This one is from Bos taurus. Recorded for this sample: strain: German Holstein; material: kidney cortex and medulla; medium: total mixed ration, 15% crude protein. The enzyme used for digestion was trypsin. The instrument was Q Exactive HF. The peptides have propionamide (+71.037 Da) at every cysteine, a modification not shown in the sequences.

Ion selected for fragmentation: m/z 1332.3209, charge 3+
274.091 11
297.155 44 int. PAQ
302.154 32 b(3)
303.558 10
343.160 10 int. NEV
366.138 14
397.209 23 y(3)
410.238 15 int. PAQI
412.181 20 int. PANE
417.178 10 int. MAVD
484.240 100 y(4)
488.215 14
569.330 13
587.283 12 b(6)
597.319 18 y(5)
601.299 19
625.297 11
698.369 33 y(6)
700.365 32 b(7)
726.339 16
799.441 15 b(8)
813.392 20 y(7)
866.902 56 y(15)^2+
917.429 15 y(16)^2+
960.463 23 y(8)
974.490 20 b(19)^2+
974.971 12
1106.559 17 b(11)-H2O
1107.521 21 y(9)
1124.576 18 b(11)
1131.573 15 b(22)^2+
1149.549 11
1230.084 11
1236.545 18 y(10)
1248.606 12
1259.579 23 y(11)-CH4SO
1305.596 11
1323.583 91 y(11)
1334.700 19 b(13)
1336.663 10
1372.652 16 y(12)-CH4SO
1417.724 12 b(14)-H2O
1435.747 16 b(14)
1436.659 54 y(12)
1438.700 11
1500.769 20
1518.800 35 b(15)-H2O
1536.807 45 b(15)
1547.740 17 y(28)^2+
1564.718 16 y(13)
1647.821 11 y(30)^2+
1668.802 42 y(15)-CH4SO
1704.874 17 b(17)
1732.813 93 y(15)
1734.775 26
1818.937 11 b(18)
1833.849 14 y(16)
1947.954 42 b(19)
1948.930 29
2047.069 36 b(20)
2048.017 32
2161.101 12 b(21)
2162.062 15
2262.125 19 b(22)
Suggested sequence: VMAVDALVTSHPLTTPANEVNTPAQISEM[+15.9949]FDTISYSK picked at isotope +1
Probability correct: 0.90
Chemical formula: C174H277N43O60S2; Share of listed intensity explained: 80%; Backbone bonds with an ion: 26 of 36; Neutral mass: 3993.941 Da (M+1 peak); Residues whose order the peaks leave open: V1-A3, V4-A6, S10-H11, P12-L13, P16-A17, P23-A24, Y35-K37